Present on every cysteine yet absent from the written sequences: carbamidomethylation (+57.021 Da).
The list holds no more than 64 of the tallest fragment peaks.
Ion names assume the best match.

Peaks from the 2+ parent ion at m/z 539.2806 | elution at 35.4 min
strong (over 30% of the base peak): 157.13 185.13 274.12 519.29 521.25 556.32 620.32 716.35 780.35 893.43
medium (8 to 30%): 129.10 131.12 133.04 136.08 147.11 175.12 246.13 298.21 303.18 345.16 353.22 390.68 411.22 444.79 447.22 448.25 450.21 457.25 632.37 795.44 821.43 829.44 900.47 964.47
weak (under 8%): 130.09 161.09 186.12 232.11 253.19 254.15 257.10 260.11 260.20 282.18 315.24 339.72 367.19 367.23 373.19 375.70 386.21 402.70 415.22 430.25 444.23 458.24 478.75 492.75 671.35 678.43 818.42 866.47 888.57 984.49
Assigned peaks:
y1 175.12
y3 303.18
y4 450.21
y5 521.25
y6 620.32
y7 780.35
y7²⁺ 390.68
y8 893.43
y8²⁺ 447.22
y9 964.47
b2 185.13
b3 298.21
b4 458.24
y4-CH4SO 386.21
y5-CH4SO 457.25
y6-CH4SO 556.32
y7-CH4SO 716.35
y8-CH4SO 829.44
y8-CH4SO²⁺ 415.22
y9-CH4SO 900.47
a2 157.13
a4 430.25
int. CV-CO 232.11
int. LC-CO 246.13
int. CV 260.11
int. LC 274.12
int. ALC 345.16
int. LCV 373.19
int. ALCV 444.23
immonium C(cam) 133.04
Top hit: LALCVAM[+15.9949]GAR
How sure: near certain, 99%
Modified residues: oxidation on M7
Calculated mass: 1076.5471 Da
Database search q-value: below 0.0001
Observed mass: 1076.547 Da
Order taken from the database: G8-A9

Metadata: The study covers Sulfurospirillum multivorans and Sulfurospirillum cavolei NBRC 109482. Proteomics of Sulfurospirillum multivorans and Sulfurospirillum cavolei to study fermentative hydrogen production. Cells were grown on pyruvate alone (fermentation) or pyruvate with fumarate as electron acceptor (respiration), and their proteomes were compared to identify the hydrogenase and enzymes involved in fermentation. Sample conditions: material: cells; extract: crude extract, short SDS gel cleanup. enzyme=trypsin. Which instrument and fragmentation? Orbitrap Fusion and HCD.